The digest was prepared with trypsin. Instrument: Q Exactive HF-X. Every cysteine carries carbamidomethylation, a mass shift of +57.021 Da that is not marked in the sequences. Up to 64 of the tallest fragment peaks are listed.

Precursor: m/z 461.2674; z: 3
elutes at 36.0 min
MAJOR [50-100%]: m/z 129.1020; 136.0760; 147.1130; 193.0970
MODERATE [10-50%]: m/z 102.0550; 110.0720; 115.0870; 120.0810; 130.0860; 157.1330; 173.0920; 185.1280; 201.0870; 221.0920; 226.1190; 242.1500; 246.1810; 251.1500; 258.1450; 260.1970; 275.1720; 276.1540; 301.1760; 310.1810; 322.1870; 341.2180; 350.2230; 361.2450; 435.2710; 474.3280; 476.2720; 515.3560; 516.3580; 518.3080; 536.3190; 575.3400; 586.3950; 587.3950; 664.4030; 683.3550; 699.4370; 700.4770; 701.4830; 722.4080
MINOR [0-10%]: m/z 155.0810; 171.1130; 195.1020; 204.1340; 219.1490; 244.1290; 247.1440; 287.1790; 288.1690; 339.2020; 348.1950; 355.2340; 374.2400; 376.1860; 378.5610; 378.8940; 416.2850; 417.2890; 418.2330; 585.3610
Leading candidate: AIHLTM[+15.9949]PQLTLK, 99%
Monoisotopic mass: 1380.7799 Da; Mass error: +0.3 ppm; Intensity explained: 36%; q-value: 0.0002; Neutral mass: 1380.780 Da
Fragment matches:
- 110.0720: immonium H
- 129.1020: y1-H2O
- 130.0860: y1-NH3
- 147.1130: y1
- 157.1330: a2
- 185.1280: b2
- 260.1970: y2
- 322.1870: b3
- 339.2020: int. PQL
- 341.2180: y6-H2O^2
- 350.2230: y6^2
- 361.2450: y3
- 435.2710: b4
- 474.3280: y4
- 518.3080: b5-H2O
- 536.3190: b5
- 585.3610: y5-NH3
- 683.3550: b6
- 699.4370: y6